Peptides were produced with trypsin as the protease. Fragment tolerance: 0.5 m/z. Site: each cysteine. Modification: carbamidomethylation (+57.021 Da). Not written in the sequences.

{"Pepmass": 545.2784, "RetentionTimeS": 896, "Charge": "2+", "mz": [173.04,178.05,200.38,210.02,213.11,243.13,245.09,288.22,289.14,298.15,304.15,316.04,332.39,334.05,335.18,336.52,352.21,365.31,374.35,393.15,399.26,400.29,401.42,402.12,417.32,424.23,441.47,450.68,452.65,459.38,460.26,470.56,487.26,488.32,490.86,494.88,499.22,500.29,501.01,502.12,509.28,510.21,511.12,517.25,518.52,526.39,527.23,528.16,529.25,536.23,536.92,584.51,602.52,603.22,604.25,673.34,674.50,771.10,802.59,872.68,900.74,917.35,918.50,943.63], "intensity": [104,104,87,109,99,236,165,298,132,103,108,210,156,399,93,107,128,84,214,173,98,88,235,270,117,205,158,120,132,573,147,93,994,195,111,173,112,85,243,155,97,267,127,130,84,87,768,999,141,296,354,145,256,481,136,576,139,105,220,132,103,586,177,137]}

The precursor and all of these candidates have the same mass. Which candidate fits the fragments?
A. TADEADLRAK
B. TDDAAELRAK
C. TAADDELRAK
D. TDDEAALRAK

A

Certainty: secure, 99%
Assigned peaks: 487.26 y4; 917.35 y8; 673.34 y6; 459.38 y8^2; 603.22 b6; 288.22 b3; 536.23 p-18^2; 602.52 y5; 802.59 y7; 374.35 y3; 918.50 y8 13C; 494.88 y9^2; 674.50 y6 13C; 943.63 b9; 604.25 b6 13C; 872.68 b8; 417.32 b4; 173.04 b2; 399.26 b4-18